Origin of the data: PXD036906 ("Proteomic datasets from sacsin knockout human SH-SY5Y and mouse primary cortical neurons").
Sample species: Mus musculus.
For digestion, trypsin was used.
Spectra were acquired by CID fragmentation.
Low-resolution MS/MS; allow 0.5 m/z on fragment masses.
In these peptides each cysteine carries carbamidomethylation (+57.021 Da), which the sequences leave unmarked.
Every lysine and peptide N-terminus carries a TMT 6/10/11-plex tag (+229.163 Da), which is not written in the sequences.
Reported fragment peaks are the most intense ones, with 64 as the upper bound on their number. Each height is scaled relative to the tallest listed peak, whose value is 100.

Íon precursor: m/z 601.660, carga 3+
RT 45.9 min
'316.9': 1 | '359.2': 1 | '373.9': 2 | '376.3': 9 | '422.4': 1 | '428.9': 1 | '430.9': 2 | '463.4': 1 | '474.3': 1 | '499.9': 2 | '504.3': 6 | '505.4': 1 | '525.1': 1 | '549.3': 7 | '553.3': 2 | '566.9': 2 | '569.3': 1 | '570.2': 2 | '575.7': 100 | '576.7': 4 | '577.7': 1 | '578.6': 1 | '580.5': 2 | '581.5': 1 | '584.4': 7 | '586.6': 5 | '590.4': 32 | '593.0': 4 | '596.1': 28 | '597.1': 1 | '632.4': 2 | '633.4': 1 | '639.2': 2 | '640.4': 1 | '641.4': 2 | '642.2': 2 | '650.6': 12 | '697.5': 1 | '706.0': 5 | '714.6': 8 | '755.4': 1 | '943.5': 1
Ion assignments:
| m/z | ion |
|---|---|
| 376.3 | y1 |
| 504.3 | y2 |
| 430.9 | y5^2+ |
| 586.6 | b9^2+ |
| 650.6 | b10^2+ |
| 596.1 | prec-H2O^3+ |
| 505.4 | y2 isotope |
Sequences that fit:
1. EPLADTSNNQQK, 99%
PTMs: only the fixed ones
Monoisotopic mass: 1801.9576 Da
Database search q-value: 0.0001
Protein's organism: Mus musculus